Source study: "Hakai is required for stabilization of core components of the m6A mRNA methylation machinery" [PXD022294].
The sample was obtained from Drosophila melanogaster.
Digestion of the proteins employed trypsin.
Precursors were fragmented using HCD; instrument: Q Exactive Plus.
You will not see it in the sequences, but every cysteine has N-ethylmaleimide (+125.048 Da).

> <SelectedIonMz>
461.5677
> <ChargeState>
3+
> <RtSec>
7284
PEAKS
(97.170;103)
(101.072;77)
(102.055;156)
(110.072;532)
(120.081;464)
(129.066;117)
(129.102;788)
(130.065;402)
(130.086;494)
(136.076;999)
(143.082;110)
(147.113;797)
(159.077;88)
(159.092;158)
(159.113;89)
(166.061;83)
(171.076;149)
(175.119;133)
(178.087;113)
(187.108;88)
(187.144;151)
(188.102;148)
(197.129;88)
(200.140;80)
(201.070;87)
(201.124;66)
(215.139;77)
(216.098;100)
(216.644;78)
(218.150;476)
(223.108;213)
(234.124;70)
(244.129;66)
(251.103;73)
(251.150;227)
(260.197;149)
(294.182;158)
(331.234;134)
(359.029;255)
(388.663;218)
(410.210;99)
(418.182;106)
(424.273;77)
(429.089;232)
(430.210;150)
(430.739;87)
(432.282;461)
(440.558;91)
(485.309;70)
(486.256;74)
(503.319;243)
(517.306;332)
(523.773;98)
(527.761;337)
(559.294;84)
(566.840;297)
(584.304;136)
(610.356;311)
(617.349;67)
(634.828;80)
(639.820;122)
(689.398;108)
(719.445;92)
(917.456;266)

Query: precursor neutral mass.
1381.681 Da, which is the difference m/z − 1.00728 multiplied by 3.

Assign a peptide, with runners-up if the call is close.
NTLHCWATIAK - 0.99

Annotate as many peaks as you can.
110.07 [immonium H], 129.10 [y(1)-H2O], 130.09 [y(1)-NH3], 147.11 [y(1)], 159.09 [immonium W], 188.10 [a(2)], 200.14 [y(2)-H2O], 201.12 [y(2)-NH3], 216.10 [b(2)], 216.64 [y(4)++], 218.15 [y(2)], 331.23 [y(3)], 432.28 [y(4)], 485.31 [y(5)-H2O], 503.32 [y(5)], 527.76 [y(8)++], 584.30 [y(9)++], 634.83 [y(10)++], 689.40 [y(6)], 917.46 [y(7)]

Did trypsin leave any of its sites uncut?
No missed sites.

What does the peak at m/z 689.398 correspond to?
What appears at m/z 689.398 is y(6), namely the last 6 residues (WATIAK), charge 1+.